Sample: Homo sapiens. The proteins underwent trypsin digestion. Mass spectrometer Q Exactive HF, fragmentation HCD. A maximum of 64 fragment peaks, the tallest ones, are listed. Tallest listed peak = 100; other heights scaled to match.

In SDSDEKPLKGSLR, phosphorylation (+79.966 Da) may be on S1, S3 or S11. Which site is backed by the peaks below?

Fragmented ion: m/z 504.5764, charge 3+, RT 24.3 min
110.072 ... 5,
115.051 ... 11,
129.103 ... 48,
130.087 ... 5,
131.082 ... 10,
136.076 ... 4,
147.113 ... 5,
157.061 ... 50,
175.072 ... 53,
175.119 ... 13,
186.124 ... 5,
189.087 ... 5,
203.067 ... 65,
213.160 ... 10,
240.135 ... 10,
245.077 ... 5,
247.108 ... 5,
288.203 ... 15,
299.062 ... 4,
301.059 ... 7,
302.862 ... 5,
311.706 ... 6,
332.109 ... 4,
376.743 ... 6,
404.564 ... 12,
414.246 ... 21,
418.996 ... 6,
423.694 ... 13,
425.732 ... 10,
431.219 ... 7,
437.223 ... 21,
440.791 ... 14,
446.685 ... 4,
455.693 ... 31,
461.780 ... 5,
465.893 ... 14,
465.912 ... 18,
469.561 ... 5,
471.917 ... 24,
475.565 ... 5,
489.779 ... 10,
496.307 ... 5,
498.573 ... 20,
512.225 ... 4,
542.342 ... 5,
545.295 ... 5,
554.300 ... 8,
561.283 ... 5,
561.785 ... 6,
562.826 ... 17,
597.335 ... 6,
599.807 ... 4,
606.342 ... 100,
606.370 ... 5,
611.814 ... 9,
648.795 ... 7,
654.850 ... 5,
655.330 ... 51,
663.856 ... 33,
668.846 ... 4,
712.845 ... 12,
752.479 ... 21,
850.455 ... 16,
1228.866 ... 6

Answer: S11 (SDSDEKPLKGS[Phospho]LR). The modification must be on S11, not on S3, to fit y7++ at 425.732, y8++ at 489.779 and y7 at 850.455. Putting the modification on S11 matches b2 at 203.067, y11++ at 655.330 and y7 at 850.455; putting it on S1 does not.

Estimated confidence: near certain
Peaks accounted for: 175.072 a2 | 175.119 y1 | 186.124 int KG | 203.067 b2 | 245.077 int DE | 288.203 y2 | 332.109 int SDE | 376.743 y7-H3PO4++ | 414.246 y4-H3PO4 | 425.732 y7++ | 437.223 y11+++ | 440.791 y8-H3PO4++ | 471.917 prec-H3PO4+++ | 475.565 y12+++ | 489.779 y8++ | 498.573 prec-H2O+++ | 512.225 y4 | 542.342 y5-H3PO4 | 545.295 y9-H2O++ | 554.300 y9++ | 562.826 y10-H3PO4++ | 606.342 y11-H3PO4++ | 611.814 y10++ | 655.330 y11++ | 663.856 y12-H3PO4++ | 712.845 y12++ | 752.479 y7-H3PO4 | 850.455 y7